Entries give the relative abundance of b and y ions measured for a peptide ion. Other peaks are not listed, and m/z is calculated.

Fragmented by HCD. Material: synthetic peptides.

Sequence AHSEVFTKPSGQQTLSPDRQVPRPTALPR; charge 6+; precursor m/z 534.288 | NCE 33
* Mz 175.119 Int 5 (y1)
* Mz 209.103 Int 49 (b2)
* Mz 272.172 Int 2 (y2)
* Mz 296.135 Int 8 (b3)
* Mz 327.700 Int 1 (y6^2+)
* Mz 423.879 Int 2 (b12^3+)
* Mz 425.178 Int 24 (b4)
* Mz 430.930 Int 24 (y11^3+)
* Mz 450.732 Int 1 (b8^2+)
* Mz 454.277 Int 7 (y8^2+)
* Mz 469.272 Int 5 (y12^3+)
* Mz 499.259 Int 3 (b9^2+)
* Mz 500.248 Int 2 (b14^3+)
* Mz 501.623 Int 40 (y13^3+)
* Mz 503.811 Int 3 (y9^2+)
* Mz 524.246 Int 37 (b5)
* Mz 530.634 Int 100 (y14^3+)
* Mz 568.329 Int 92 (y15^3+)
* Mz 571.285 Int 8 (b11^2+)
* Mz 599.304 Int 7 (b17^3+)
* Mz 602.011 Int 94 (y16^3+)
* Mz 635.315 Int 9 (b12^2+)
* Mz 644.697 Int 39 (y17^3+)
* Mz 645.891 Int 4 (y11^2+)
* Mz 654.393 Int 12 (y6)
* Mz 671.315 Int 10 (b6)
* Mz 699.344 Int 3 (b13^2+)
* Mz 735.401 Int 2 (y20^3+)
* Mz 767.752 Int 9 (y21^3+)
* Mz 772.362 Int 6 (b7)
* Mz 900.457 Int 3 (b8)

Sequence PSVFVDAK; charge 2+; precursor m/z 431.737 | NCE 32
* Mz 147.113 Int 31 (y1)
* Mz 185.092 Int 51 (b2)
* Mz 218.150 Int 100 (y2)
* Mz 284.160 Int 25 (b3)
* Mz 290.160 Int 1 (y5^2+)
* Mz 333.177 Int 45 (y3)
* Mz 431.229 Int 15 (b4)
* Mz 432.245 Int 36 (y4)
* Mz 579.314 Int 50 (y5)
* Mz 645.324 Int 8 (b6)
* Mz 678.382 Int 36 (y6)
* Mz 765.414 Int 76 (y7)

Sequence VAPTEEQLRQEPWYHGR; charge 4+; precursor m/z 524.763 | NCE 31
* Mz 171.113 Int 37 (b2)
* Mz 175.119 Int 9 (y1)
* Mz 185.103 Int 6 (y3^2+)
* Mz 232.140 Int 8 (y2)
* Mz 266.635 Int 4 (y4^2+)
* Mz 369.199 Int 17 (y3)
* Mz 408.201 Int 20 (y6^2+)
* Mz 532.263 Int 19 (y4)
* Mz 533.599 Int 4 (y12^3+)
* Mz 576.613 Int 13 (y13^3+)
* Mz 610.296 Int 42 (y14^3+)
* Mz 614.802 Int 5 (y9^2+)
* Mz 642.647 Int 100 (y15^3+)
* Mz 671.344 Int 9 (y10^2+)
* Mz 718.342 Int 5 (y5)
* Mz 735.373 Int 9 (y11^2+)
* Mz 799.895 Int 16 (y12^2+)
* Mz 815.395 Int 14 (y6)
* Mz 864.416 Int 25 (y13^2+)
* Mz 864.423 Int 25 (b14^2+)
* Mz 914.940 Int 34 (y14^2+)

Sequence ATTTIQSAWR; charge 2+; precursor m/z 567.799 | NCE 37
* Mz 173.092 Int 21 (b2)
* Mz 175.119 Int 19 (y1)
* Mz 274.140 Int 1 (b3)
* Mz 324.167 Int 1 (y5^2+)
* Mz 361.198 Int 11 (y2)
* Mz 375.187 Int 2 (b4)
* Mz 380.709 Int 1 (y6^2+)
* Mz 432.235 Int 12 (y3)
* Mz 488.271 Int 1 (b5)
* Mz 519.267 Int 53 (y4)
* Mz 647.326 Int 100 (y5)
* Mz 760.410 Int 54 (y6)
* Mz 861.458 Int 40 (y7)
* Mz 962.505 Int 32 (y8)
* Mz 1063.553 Int 1 (y9)